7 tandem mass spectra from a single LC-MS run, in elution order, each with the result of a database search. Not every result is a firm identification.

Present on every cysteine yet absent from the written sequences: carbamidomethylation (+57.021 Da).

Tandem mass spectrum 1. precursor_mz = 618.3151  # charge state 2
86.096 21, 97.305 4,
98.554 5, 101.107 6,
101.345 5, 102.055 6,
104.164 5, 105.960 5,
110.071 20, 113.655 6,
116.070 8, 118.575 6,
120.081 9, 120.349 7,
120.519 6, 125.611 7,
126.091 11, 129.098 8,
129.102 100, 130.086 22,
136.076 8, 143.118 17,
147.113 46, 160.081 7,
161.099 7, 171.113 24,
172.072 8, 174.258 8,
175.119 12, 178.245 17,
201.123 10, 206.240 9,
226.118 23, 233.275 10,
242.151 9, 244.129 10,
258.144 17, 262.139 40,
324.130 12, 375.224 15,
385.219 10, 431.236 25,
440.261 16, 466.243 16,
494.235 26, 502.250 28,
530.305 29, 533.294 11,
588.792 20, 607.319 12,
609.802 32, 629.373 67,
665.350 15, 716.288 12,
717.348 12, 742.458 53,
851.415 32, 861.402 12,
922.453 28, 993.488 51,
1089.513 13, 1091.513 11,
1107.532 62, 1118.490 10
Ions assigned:
147.113 y1 +K
262.139 y2 +D
375.224 y3 +L
665.350 y5 +FE(me)
851.415 y7 +GE
922.453 y8 +A
993.488 y9 +A
1107.532 y10 +N
385.219 b4
861.402 b8
1089.513 b10 +LD
129.102 y1-H2O
130.086 y1-NH3
244.129 y2-H2O
226.118 b2-NH3
101.107 a1
609.802 prec-NH3^2
86.096 imm L/I
102.055 imm E
120.081 imm F
Top candidate: KNAAGEFE(me)LDK
Estimated probability: 0.85
Alternative assignments: -

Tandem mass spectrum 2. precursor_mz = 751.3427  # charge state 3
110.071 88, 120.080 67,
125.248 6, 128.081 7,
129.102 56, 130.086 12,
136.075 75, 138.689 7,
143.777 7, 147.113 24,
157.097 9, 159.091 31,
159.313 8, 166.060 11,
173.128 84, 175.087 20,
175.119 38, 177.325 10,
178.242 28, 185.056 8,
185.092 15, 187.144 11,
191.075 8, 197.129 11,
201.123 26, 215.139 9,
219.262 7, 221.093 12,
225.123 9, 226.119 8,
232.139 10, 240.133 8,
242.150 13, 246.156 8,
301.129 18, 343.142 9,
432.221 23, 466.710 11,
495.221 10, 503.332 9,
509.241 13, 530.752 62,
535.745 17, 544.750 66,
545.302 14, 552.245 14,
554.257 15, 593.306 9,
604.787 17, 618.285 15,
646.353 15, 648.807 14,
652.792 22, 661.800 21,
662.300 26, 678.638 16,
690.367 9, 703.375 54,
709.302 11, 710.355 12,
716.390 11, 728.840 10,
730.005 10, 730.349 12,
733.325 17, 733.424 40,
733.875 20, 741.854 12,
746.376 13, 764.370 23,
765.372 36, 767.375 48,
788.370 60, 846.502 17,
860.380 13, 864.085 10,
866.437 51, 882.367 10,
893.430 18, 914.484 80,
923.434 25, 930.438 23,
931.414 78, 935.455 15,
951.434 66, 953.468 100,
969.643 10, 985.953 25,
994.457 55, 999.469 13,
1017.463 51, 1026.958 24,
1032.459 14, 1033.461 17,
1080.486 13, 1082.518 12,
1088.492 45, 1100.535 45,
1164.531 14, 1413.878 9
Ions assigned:
175.119 y1 +R
710.355 y6
767.375 y7 +G
930.438 y8 +Y
1017.463 y9 +S
509.241 y9^2
1164.531 y10 +F
201.123 b2 +TV
788.370 b6
951.434 b7 +Y
1088.492 b8 +H
544.750 b8^2
618.285 b9^2 +F
661.800 b10^2 +S
545.302 y5-CH4SO
646.353 y6-CH4SO
703.375 y7-CH4SO
866.437 y8-CH4SO
953.468 y9-CH4SO
999.469 y9-H2O
1100.535 y10-CH4SO
535.745 b8-H2O^2
652.792 b10-H2O^2
173.128 a2
923.434 a7
110.071 imm H
120.080 imm F
136.075 imm Y
159.091 imm W
662.300 b10^2+i
Top candidate: TVW(ox)NRDYHFSYGTSSIM(ox)R
Estimated probability: 0.70
Alternative assignments: -

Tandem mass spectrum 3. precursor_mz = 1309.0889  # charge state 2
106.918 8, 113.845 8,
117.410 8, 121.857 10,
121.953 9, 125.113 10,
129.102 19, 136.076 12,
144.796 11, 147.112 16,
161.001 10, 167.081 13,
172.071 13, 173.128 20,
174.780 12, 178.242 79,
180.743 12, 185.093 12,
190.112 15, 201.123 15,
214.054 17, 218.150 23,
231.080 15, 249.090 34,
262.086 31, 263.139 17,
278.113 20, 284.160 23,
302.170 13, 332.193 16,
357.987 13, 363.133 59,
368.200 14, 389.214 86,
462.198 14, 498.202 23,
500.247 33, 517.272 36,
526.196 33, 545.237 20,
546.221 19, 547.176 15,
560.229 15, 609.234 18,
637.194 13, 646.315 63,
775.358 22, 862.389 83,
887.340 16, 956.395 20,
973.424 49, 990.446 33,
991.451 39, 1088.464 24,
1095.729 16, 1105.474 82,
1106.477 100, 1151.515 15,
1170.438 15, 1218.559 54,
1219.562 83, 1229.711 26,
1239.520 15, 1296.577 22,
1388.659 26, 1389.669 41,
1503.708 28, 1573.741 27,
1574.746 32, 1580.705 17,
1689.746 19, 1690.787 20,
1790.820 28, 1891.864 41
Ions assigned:
147.112 y1 +K
218.150 y2 +A
332.193 y3 +N
389.214 y4 +G
517.272 y5 +Q
646.315 y6 +E
775.358 y7 +E
862.389 y8 +S
990.446 y9 +Q
1105.474 y10 +D
1218.559 y11 +I
1388.659 y13 +GI
1689.746 y16 +DAN(deam)
1790.820 y17 +T
1891.864 y18 +T
201.123 b2 +TV
302.170 b3 +T
129.102 y1-H2O
500.247 y5-NH3
973.424 y9-NH3
284.160 b3-H2O
545.237 b5-H2O
546.221 b5-NH3
173.128 a2
172.071 internal GN
231.080 internal TM(ox)-H2O
249.090 internal TM(ox)
262.086 internal M(ox)N
278.113 internal NY
363.133 internal TM(ox)N
462.198 internal VTM(ox)N
526.196 internal TM(ox)NY
136.076 imm Y
991.451 y9+i
1106.477 y10+i
1389.669 y13+i
Top candidate: TVTM(ox)NYTTDAN(deam)GIIDQSEEQGNAK
Estimated probability: 0.90
Alternative assignments: -

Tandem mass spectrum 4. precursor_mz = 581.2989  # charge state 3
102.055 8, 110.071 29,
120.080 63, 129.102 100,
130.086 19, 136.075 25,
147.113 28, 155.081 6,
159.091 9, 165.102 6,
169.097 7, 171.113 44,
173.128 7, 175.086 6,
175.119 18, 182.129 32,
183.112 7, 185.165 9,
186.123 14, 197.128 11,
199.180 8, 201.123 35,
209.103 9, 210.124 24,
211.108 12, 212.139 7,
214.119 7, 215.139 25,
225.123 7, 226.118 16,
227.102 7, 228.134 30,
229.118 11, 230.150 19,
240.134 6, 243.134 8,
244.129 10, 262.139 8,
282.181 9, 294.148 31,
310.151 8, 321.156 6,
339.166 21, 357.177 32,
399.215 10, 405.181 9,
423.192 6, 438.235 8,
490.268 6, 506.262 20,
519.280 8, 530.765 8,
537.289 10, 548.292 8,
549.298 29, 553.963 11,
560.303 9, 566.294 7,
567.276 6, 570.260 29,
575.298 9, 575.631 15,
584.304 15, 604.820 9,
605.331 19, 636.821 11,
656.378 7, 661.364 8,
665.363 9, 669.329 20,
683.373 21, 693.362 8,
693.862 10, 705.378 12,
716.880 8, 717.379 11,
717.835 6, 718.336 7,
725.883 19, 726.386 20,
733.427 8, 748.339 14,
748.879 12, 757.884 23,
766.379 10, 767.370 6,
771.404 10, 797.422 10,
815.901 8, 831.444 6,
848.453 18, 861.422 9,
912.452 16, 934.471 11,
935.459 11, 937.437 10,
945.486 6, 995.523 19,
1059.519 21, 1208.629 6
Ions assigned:
147.113 y1 +K
294.148 y2 +M(ox)
423.192 y3 +E
570.260 y4 +F
669.329 y5 +V
797.422 y6 +K
399.215 y6^2
912.452 y7 +D
1059.519 y8 +F
636.821 y10^2 +NV
693.362 y11^2 +I
757.884 y12^2 +E
548.292 y13^3 +K
228.134 b2 +(ac)-GK
357.177 b3 +E
584.304 b5 +IN
683.373 b6 +V
537.289 b9^2 +FDK
129.102 y1-H2O
130.086 y1-NH3
230.150 y2-CH4SO
405.181 y3-H2O
506.262 y4-CH4SO
605.331 y5-CH4SO
733.427 y6-CH4SO
848.453 y7-CH4SO
995.523 y8-CH4SO
1208.629 y10-CH4SO
604.820 y10-CH4SO^2
661.364 y11-CH4SO^2
725.883 y12-CH4SO^2
748.879 y12-H2O^2
210.124 b2-H2O
211.108 b2-NH3
339.166 b3-H2O
566.294 b5-H2O
567.276 b5-NH3
665.363 b6-H2O
575.298 prec-H2O^3
490.268 internal VFDK
102.055 imm E
120.080 imm F
575.631 prec-H2O^3+i
693.862 y11^2+i
726.386 y12-CH4SO^2+i
Top candidate: (ac)-GKEINVFDKVFEM(ox)K
Estimated probability: 0.85
Alternative assignments: -

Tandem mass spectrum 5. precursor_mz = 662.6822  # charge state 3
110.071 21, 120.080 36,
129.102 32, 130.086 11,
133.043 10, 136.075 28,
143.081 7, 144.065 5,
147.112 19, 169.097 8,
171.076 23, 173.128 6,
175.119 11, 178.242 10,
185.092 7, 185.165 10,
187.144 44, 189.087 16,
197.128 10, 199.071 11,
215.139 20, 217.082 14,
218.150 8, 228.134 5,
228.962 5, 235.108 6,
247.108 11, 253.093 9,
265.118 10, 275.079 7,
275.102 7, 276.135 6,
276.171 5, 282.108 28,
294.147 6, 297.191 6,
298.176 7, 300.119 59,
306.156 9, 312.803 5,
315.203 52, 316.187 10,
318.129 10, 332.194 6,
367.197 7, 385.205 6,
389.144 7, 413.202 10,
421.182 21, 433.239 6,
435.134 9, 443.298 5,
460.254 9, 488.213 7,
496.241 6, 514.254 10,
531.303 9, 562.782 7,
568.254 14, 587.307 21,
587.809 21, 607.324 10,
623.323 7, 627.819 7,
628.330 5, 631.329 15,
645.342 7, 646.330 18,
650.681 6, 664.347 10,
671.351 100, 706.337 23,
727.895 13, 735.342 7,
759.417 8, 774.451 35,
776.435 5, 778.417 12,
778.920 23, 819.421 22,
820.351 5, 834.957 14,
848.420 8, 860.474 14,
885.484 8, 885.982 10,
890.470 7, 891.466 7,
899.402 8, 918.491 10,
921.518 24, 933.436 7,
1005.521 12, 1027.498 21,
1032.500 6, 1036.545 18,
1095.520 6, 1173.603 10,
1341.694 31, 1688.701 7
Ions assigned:
147.112 y1 +K
218.150 y2 +A
315.203 y3 +P
443.298 y4 +K
774.451 y7 +PSF
921.518 y8 +F
1036.545 y9 +D
1173.603 y10 +H
587.307 y10^2
1341.694 y12 +PA
671.351 y12^2
727.895 y13^2 +I
778.417 y14^2 +T
834.957 y15^2 +I
885.484 y16^2 +T
217.082 b2 +N(deam)T
318.129 b3 +T
645.342 b6 +ITI
129.102 y1-H2O
130.086 y1-NH3
297.191 y3-H2O
298.176 y3-NH3
199.071 b2-H2O
300.119 b3-H2O
413.202 b4-H2O
514.254 b5-H2O
189.087 a2
169.097 internal PA
185.092 internal PS
187.144 internal TI-CO
197.128 internal TI-H2O
215.139 internal TI
235.108 internal SF
253.093 internal HD
276.171 internal FK
306.156 internal PAH
316.187 internal TTI
421.182 internal PAHD
460.254 internal PSFK
568.254 internal PAHDF
110.071 imm H
120.080 imm F
587.809 y10^2+i
885.982 y16^2+i
Top candidate: N(deam)TTITIPAHDFPSFKPAK
Estimated probability: 0.98
Alternative assignments: -

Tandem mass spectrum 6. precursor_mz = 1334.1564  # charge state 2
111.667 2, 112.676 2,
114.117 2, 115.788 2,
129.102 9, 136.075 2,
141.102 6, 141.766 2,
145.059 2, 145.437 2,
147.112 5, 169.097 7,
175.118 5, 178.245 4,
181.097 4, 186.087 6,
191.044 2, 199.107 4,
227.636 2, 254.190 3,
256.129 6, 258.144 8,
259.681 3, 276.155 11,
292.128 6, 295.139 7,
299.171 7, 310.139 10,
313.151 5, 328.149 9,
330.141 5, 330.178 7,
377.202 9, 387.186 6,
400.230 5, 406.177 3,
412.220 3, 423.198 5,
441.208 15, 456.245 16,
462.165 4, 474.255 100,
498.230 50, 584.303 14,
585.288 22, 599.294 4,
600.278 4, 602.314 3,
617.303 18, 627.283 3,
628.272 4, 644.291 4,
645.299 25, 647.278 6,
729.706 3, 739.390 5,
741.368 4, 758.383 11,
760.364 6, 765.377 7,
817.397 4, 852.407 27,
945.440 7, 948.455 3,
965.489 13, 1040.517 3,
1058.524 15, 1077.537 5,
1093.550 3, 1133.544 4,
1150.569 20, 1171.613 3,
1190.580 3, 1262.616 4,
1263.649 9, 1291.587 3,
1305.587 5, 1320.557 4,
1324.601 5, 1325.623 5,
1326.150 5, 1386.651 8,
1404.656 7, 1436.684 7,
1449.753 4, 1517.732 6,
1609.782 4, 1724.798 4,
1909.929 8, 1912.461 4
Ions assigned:
147.112 y1 +K
276.155 y2 +E
377.202 y3 +T
474.255 y4 +P
602.314 y5 +Q
765.377 y6 +Y
852.407 y7 +S
965.489 y8 +L
1093.550 y9 +Q
1150.569 y10 +G
1263.649 y11 +I
1449.753 y13 +SV
1609.782 y14 +C
1724.798 y15 +D
1909.929 y17 +GK
169.097 b2 +(+26)-AA
256.129 b3 +S
313.151 b4 +G
441.208 b5 +Q
498.230 b6 +G
645.299 b7 +F
758.383 b8 +I
1058.524 b11 +GKD
1305.587 b13 +CS
1404.656 b14 +V
1517.732 b15 +I
129.102 y1-H2O
258.144 y2-H2O
456.245 y4-H2O
584.303 y5-H2O
585.288 y5-NH3
1133.544 y10-NH3
295.139 b4-H2O
423.198 b5-H2O
627.283 b7-H2O
628.272 b7-NH3
1040.517 b11-H2O
644.291 b13-H2O^2
1386.651 b14-H2O
141.102 a2
617.303 a7
145.059 internal SG
181.097 internal PT-H2O
186.087 internal GQ
199.107 internal PT
292.128 internal YQ
299.171 internal IGQ
310.139 internal PTE-H2O
328.149 internal PTE
330.141 internal SGQG
462.165 internal DCSV
136.075 imm Y
Top candidate: (+26)-AASGQGFIGKDCSVIGQLSYQPTEK
Estimated probability: 0.45
Alternative assignments: (+26)-AASGQGFIGKDCSVIGQISYQPTEK (0.45)
Leucine and isoleucine cannot be told apart here.

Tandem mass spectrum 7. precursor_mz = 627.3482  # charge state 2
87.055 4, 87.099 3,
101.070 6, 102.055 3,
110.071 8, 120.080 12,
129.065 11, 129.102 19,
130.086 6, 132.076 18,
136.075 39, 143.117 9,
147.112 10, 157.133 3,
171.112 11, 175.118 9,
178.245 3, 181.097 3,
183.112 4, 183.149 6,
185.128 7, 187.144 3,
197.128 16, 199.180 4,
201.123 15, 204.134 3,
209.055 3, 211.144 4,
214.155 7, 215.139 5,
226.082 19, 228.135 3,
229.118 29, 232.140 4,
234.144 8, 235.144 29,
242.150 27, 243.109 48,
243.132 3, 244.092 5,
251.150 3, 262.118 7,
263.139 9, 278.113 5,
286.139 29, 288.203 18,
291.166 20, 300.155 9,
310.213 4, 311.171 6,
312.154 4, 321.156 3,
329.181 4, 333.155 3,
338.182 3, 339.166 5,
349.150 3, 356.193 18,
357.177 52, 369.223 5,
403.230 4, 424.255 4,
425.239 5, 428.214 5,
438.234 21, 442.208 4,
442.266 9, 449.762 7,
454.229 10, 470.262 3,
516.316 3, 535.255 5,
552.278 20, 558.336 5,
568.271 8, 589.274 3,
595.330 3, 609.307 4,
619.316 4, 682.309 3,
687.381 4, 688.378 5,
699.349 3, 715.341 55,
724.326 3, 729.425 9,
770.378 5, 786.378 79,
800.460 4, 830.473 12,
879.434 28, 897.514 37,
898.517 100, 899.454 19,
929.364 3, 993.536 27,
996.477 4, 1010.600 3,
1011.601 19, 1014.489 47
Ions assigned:
175.118 y1 +R
232.140 y2 +G
558.336 y5 +NVL
687.381 y6 +E
800.460 y7 +I
897.514 y8 +P
1010.600 y9 +L
243.109 b2 +NQ
356.193 b3 +L
226.082 b2-NH3
338.182 b3-H2O
339.166 b3-NH3
87.055 a1
101.070 imm Q
102.055 imm E
898.517 y8+i
1011.601 y9+i
Top candidate: NQLPIENVLGR picked at isotope +1
Estimated probability: 0.55
Alternative assignments: NQ(deam)LPIENVLGR (0.10)

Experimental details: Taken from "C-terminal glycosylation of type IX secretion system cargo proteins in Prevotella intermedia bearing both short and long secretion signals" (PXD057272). The specimen is from Prevotella intermedia ATCC 25611 = DSM 20706. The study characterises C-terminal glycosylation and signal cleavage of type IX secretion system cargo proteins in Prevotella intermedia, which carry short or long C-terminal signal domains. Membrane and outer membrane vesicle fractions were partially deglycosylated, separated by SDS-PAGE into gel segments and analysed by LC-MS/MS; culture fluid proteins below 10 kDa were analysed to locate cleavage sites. Conditions of this sample: strain: ATCC 25611; medium: brain-heart infusion and tryptic soy broth with hemin, vitamin K and cysteine; time: 24 h growth. Protein cleavage by trypsin. Acquisition instrument: Orbitrap Fusion Lumos.